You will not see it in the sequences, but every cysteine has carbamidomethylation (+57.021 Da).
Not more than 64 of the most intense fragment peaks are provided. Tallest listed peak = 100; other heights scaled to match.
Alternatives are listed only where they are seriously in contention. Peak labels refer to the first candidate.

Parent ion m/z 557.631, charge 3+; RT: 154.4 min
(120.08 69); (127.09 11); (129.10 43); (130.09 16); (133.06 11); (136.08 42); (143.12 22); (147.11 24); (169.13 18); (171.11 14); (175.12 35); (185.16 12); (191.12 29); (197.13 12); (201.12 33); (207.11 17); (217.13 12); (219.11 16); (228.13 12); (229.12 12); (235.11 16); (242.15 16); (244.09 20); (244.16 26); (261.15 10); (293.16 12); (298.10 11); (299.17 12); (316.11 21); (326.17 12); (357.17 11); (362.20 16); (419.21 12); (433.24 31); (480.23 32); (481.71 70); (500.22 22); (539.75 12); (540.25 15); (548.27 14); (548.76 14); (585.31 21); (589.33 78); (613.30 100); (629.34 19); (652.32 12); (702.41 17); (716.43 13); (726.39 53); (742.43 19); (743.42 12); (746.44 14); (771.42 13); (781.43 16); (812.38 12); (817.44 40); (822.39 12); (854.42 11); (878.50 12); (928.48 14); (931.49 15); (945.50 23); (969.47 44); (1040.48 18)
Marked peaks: 129.10: y1-H2O; 130.09: y1-NH3; 147.11: y1; 228.13: int. GVA; 357.17: int. LQD; 362.20: y3; 433.24: y4; 500.22: b4; 585.31: a5; 589.33: y6; 613.30: b5; 702.41: y7; 726.39: b6; 817.44: y8; 945.50: y9; 969.47: b8
Proposed peptides:
* NRDNLLQDIGVASQK, 0.99
Matched intensity: 38%
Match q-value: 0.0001
Observed mass: 1669.871 Da
Residues the ladder does not order: N1-N4, G10-V11, S13-Q14

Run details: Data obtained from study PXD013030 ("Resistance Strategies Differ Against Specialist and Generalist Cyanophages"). The sample: organism: Synechococcus; treatment: cyanophage infection. Protein cleavage by trypsin. Data were collected with HCD fragmentation on Q Exactive.